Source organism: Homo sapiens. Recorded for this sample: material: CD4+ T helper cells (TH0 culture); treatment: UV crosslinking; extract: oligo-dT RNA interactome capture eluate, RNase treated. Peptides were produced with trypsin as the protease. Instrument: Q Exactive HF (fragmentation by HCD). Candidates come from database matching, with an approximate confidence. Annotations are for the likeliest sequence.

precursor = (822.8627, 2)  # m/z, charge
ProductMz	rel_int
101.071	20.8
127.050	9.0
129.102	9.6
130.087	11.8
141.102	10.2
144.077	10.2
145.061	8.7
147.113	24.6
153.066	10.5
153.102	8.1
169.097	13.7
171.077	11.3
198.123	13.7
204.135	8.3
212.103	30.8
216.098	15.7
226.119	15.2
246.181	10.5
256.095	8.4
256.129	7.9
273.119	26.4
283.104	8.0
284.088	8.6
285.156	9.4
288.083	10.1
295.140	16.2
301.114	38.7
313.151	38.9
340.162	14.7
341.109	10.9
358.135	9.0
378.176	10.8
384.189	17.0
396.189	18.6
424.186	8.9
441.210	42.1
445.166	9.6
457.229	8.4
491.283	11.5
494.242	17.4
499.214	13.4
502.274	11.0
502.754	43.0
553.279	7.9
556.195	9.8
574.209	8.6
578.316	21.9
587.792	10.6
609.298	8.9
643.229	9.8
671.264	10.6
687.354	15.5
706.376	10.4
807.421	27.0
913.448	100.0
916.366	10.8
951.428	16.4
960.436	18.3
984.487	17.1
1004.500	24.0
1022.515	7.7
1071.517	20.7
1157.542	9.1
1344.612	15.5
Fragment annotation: y8 913.45; b2 301.11; a2 273.12; immonium Q 101.07; y10 1071.52; y9 984.49; y13 1344.61; y6 687.35; y4 502.27; b3-17 341.11; b5-18 556.20; b6-18 643.23; b4 445.17; b3 358.14; b2-17 284.09; b5 574.21; y8^2+ 457.23; b2-18 283.10; SAP internal 256.13
Leading candidate: NE[Carbamidomethyl]GSESAPEGQAQQR [low] / [Carbamidomethyl]-NEGSESAPEGQAQQR [very low]
Too few site-determining ions to place the modification firmly.
Neutral mass: 1643.711 Da